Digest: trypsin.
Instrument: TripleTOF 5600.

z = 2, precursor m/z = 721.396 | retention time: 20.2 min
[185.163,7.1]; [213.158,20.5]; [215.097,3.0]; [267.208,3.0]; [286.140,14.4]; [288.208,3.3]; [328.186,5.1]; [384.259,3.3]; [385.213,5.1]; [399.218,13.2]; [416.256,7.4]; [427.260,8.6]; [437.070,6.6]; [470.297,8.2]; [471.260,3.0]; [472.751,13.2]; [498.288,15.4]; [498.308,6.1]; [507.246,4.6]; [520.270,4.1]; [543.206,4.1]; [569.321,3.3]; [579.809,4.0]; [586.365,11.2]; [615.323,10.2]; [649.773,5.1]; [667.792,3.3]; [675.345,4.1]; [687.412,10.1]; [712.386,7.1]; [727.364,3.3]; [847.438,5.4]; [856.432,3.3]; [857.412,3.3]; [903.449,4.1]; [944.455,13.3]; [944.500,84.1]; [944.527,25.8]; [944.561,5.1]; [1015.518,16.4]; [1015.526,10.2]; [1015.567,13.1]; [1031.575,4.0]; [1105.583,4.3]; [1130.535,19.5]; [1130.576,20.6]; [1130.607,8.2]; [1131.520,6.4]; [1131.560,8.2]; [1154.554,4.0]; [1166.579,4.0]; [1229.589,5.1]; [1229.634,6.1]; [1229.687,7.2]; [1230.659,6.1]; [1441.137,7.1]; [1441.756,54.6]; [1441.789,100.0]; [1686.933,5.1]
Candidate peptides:
#1 VLVDAPC[+57.0215]TGLGALR	99%
Intensity explained: 40% | Cleavages seen: 9 of 13 | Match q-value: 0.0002 | Neutral mass: 1440.777 Da | Order not fixed by the main ion series: V1-L2, G9-L10, G11-A12, L13-R14
Annotated peaks: 944.500 -> y9, 1130.576 -> y11, 213.158 -> b2, 498.288 -> b5, 286.140 -> int VDA, 472.751 -> y9^2+, 586.365 -> y6, 615.323 -> y12^2+, 1015.526 -> y10, 687.412 -> y7, 427.260 -> b4, 470.297 -> a5, 416.256 -> y4, 712.386 -> p-H2O^2+, 185.163 -> a2, 1229.634 -> y12, 847.438 -> y8, 328.186 -> int LVD, 288.208 -> y2, 856.432 -> b8